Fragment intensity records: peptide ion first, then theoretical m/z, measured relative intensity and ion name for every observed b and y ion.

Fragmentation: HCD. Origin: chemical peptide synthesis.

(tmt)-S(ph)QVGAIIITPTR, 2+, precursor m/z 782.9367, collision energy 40
picco 175.119 int. 100 [y1]; picco 276.167 int. 6 [y2]; picco 373.219 int. 67 [y3]; picco 397.169 int. 41 [b1]; picco 474.267 int. 31 [y4];
picco 587.351 int. 24 [y5]; picco 624.296 int. 10 [b3]; picco 681.317 int. 13 [b4]; picco 700.435 int. 29 [y6]; picco 752.354 int. 28 [b5];
picco 813.519 int. 22 [y7]; picco 865.438 int. 28 [b6]; picco 884.556 int. 13 [y8]; picco 941.578 int. 55 [y9]; picco 1040.646 int. 32 [y10];
picco 1168.705 int. 18 [y11]

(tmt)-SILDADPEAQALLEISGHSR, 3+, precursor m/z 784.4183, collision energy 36
picco 175.119 int. 3 [y1]; picco 430.286 int. 5 [b2]; picco 456.231 int. 10 [y4]; picco 543.263 int. 17 [y5]; picco 543.370 int. 8 [b3];
picco 656.347 int. 21 [y6]; picco 658.397 int. 15 [b4]; picco 729.434 int. 13 [b5]; picco 785.390 int. 29 [y7]; picco 844.461 int. 100 [b6];
picco 898.474 int. 33 [y8]; picco 1011.558 int. 22 [y9]; picco 1070.557 int. 12 [b8]; picco 1082.595 int. 23 [y10]; picco 1141.594 int. 15 [b9];
picco 1210.654 int. 6 [y11]; picco 1281.691 int. 5 [y12]; picco 1410.734 int. 3 [y13]

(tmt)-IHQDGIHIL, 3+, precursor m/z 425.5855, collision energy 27
picco 132.102 int. 26 [y1]; picco 240.660 int. 11 [b2²⁺]; picco 245.186 int. 16 [y2]; picco 304.690 int. 11 [b3²⁺]; picco 343.254 int. 21 [b1];
picco 362.203 int. 16 [b4²⁺]; picco 382.245 int. 5 [y3]; picco 390.714 int. 37 [b5²⁺]; picco 447.256 int. 26 [b6²⁺]; picco 480.313 int. 32 [b2];
picco 515.785 int. 100 [b7²⁺]; picco 552.350 int. 5 [y5]; picco 780.420 int. 5 [b5]; picco 893.504 int. 42 [b6]

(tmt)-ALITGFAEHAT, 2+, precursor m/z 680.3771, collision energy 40
picco 120.066 int. 2 [y1]; picco 191.103 int. 2 [y2]; picco 301.207 int. 59 [b1]; picco 328.162 int. 25 [y3]; picco 414.291 int. 98 [b2];
picco 457.204 int. 2 [y4]; picco 527.375 int. 75 [b3]; picco 528.241 int. 1 [y5]; picco 585.329 int. 9 [b9²⁺]; picco 628.423 int. 36 [b4];
picco 685.445 int. 100 [b5]; picco 832.513 int. 67 [b6]; picco 903.550 int. 53 [b7]; picco 1032.593 int. 46 [b8]

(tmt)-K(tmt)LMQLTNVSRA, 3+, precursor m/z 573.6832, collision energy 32
picco 294.218 int. 50 [b1²⁺]; picco 350.760 int. 60 [b2²⁺]; picco 416.280 int. 80 [b3²⁺]; picco 432.257 int. 10 [y4]; picco 480.309 int. 100 [b4²⁺];
picco 536.851 int. 70 [b5²⁺]; picco 546.299 int. 30 [y5]; picco 587.375 int. 50 [b6²⁺]; picco 644.397 int. 90 [b7²⁺]; picco 647.347 int. 40 [y6];
picco 693.931 int. 30 [b8²⁺]; picco 737.447 int. 20 [b9²⁺]; picco 760.431 int. 30 [y7]; picco 888.490 int. 30 [y8]; picco 1019.530 int. 20 [y9];
picco 1132.614 int. 10 [y10]

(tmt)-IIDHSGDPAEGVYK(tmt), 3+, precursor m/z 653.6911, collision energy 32
picco 343.254 int. 3 [b1]; picco 354.716 int. 13 [b4²⁺]; picco 376.276 int. 15 [y1]; picco 398.232 int. 8 [b5²⁺]; picco 426.742 int. 5 [b6²⁺];
picco 456.338 int. 3 [b2]; picco 484.256 int. 100 [b7²⁺]; picco 496.784 int. 11 [y7²⁺]; picco 532.782 int. 16 [b8²⁺]; picco 539.339 int. 44 [y2];
picco 554.298 int. 6 [y8²⁺]; picco 568.301 int. 18 [b9²⁺]; picco 571.365 int. 24 [b3]; picco 632.822 int. 14 [b10²⁺]; picco 638.407 int. 9 [y3];
picco 661.333 int. 20 [b11²⁺]; picco 695.429 int. 41 [y4]; picco 708.424 int. 8 [b4]; picco 710.867 int. 3 [b12²⁺]; picco 795.456 int. 3 [b5];
picco 824.472 int. 22 [y5]; picco 852.478 int. 2 [b6]; picco 895.509 int. 10 [y6]; picco 967.505 int. 30 [b7]; picco 992.561 int. 24 [y7];
picco 1107.588 int. 2 [y8]; picco 1164.610 int. 2 [y9]; picco 1251.642 int. 1 [y10]

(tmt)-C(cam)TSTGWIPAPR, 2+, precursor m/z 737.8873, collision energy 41
picco 175.119 int. 36 [y1]; picco 272.172 int. 36 [y2]; picco 343.209 int. 4 [y3]; picco 390.201 int. 39 [b1]; picco 440.262 int. 64 [y4];
picco 491.249 int. 18 [b2]; picco 553.346 int. 13 [y5]; picco 578.281 int. 19 [b3]; picco 679.328 int. 21 [b4]; picco 736.350 int. 100 [b5];
picco 739.425 int. 4 [y6]; picco 796.446 int. 12 [y7]; picco 897.494 int. 6 [y8]; picco 922.429 int. 70 [b6]; picco 984.526 int. 13 [y9];
picco 1035.513 int. 19 [b7]; picco 1085.574 int. 14 [y10]

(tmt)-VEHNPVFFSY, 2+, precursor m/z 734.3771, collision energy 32
picco 182.081 int. 4 [y1]; picco 269.113 int. 13 [y2]; picco 329.239 int. 3 [b1]; picco 403.722 int. 86 [b5²⁺]; picco 416.182 int. 3 [y3];
picco 453.256 int. 100 [b6²⁺]; picco 458.281 int. 10 [b2]; picco 526.790 int. 39 [b7²⁺]; picco 595.340 int. 27 [b3]; picco 600.324 int. 4 [b8²⁺];
picco 643.840 int. 3 [b9²⁺]; picco 709.383 int. 76 [b4]; picco 759.371 int. 4 [y6]; picco 806.436 int. 7 [b5]; picco 905.504 int. 21 [b6];
picco 1052.573 int. 11 [b7]; picco 1199.641 int. 1 [b8]

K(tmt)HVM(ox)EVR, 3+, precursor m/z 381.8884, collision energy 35
picco 175.119 int. 31 [y1]; picco 248.166 int. 100 [b2²⁺]; picco 274.187 int. 36 [y2]; picco 297.700 int. 9 [b3²⁺]; picco 371.218 int. 2 [b4²⁺];
picco 393.700 int. 3 [y6²⁺]; picco 403.230 int. 11 [y3]; picco 495.324 int. 24 [b2]; picco 550.265 int. 9 [y4]; picco 649.334 int. 5 [y5]

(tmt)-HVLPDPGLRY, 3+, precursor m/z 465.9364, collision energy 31
picco 184.118 int. 2 [b1²⁺]; picco 233.652 int. 4 [b2²⁺]; picco 290.194 int. 2 [b3²⁺]; picco 303.174 int. 14 [y5²⁺]; picco 367.229 int. 49 [b1];
picco 409.214 int. 5 [y7²⁺]; picco 451.266 int. 1 [y3]; picco 466.298 int. 66 [b2]; picco 508.288 int. 9 [y4]; picco 579.382 int. 26 [b3];
picco 605.341 int. 100 [y5]; picco 720.367 int. 4 [y6]; picco 791.461 int. 2 [b5]; picco 817.420 int. 8 [y7]

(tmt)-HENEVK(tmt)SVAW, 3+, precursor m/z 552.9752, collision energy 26
picco 205.097 int. 28 [y1]; picco 248.639 int. 1 [b2²⁺]; picco 276.134 int. 36 [y2]; picco 305.661 int. 8 [b3²⁺]; picco 367.229 int. 5 [b1];
picco 370.182 int. 38 [b4²⁺]; picco 375.203 int. 1 [y3]; picco 419.716 int. 13 [b5²⁺]; picco 462.235 int. 2 [y4]; picco 496.272 int. 4 [b2];
picco 598.345 int. 43 [b6²⁺]; picco 610.315 int. 3 [b3]; picco 641.861 int. 43 [b7²⁺]; picco 691.396 int. 100 [b8²⁺]; picco 726.914 int. 90 [b9²⁺];
picco 739.357 int. 13 [b4]; picco 819.493 int. 16 [y5]; picco 838.426 int. 2 [b5]; picco 918.561 int. 4 [y6]